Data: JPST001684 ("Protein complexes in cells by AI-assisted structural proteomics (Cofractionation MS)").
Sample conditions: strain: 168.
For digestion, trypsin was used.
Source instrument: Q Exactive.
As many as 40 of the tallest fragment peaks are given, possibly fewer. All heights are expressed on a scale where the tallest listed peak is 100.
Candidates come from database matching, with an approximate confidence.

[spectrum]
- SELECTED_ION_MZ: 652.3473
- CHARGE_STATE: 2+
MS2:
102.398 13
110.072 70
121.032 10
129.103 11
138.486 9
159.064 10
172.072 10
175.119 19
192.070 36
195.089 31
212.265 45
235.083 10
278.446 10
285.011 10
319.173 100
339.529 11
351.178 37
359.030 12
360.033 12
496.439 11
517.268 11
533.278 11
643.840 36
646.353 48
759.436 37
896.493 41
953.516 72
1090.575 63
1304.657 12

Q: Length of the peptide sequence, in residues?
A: Residue count: 12.

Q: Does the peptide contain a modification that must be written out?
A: The answer is no.

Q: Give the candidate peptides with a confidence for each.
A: VNHGHILVDGSR
Certainty: 99%

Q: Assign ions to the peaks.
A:
y1: 175.119
y3: 319.173
y6: 646.353
y7: 759.436
y8: 896.493
y9: 953.516
y10: 1090.575
b3: 351.178
precursor-NH3++: 643.840
HG internal: 195.089
Imm-H: 110.072

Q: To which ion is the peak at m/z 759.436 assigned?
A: What appears at m/z 759.436 is y7, namely the last 7 residues (ILVDGSR), charge 1+.

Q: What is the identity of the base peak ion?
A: The identity of the m/z 319.173 peak is y3: the last 3 residues (GSR), charge 1+.